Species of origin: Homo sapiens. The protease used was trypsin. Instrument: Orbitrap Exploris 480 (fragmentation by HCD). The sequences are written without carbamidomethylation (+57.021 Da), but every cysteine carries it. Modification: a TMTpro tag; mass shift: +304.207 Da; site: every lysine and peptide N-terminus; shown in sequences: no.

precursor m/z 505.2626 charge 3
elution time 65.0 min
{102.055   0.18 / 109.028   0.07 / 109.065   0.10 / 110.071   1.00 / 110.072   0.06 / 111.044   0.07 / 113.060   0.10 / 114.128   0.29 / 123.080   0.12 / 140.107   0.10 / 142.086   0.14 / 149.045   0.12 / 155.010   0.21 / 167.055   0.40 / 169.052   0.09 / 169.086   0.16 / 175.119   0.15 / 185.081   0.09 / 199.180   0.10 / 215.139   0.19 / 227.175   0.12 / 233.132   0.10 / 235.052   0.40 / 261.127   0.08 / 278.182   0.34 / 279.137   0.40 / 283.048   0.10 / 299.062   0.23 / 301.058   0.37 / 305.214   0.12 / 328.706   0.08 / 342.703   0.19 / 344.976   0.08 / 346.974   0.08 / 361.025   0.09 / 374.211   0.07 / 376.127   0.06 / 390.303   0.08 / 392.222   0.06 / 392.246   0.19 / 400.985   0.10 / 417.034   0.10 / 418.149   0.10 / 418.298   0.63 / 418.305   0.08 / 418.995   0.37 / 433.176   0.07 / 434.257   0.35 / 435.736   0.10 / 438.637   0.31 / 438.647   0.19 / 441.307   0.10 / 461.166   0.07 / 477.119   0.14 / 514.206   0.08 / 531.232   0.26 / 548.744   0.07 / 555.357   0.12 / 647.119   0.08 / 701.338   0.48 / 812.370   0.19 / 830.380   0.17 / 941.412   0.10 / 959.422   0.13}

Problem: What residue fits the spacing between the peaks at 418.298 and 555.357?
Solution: Subtraction gives 137.059, which matches the residue mass of histidine (H) (137.059).

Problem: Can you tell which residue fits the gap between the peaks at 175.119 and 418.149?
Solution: The observed gap, 243.030, agrees with the residue mass of tyrosine (Y) with phosphorylation, 243.030.

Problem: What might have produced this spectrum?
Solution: LHEEGIIY(+79.97)R [secure]

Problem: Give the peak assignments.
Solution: y(1) = 175.119, y(2) = 418.149, y(3) = 531.232, y(5) = 701.338, y(6) = 830.380, y(7) = 959.422, y(8)++ = 548.744, b(1) = 418.298, b(2) = 555.357, b(2)++ = 278.182, b(3)++ = 342.703, b(5)++ = 435.736, y(3)-NH3 = 514.206, y(6)-H2O = 812.370, y(7)-H2O = 941.412, a(1) = 390.303, Imm-E = 102.055, Imm-H = 110.071, tag ion = 305.214

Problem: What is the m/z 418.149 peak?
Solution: m/z 418.149 is due to y(2), that is, the last 2 residues (YR), charge 1+.

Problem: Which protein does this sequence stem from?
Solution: Valine--tRNA ligase (VARS1, P26640), residues 462 to 470.

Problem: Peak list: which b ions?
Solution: b1, b2, b3 and b5.

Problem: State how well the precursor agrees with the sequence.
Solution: By calculation the m/z is 505.2627, which means an error of -0.2 ppm.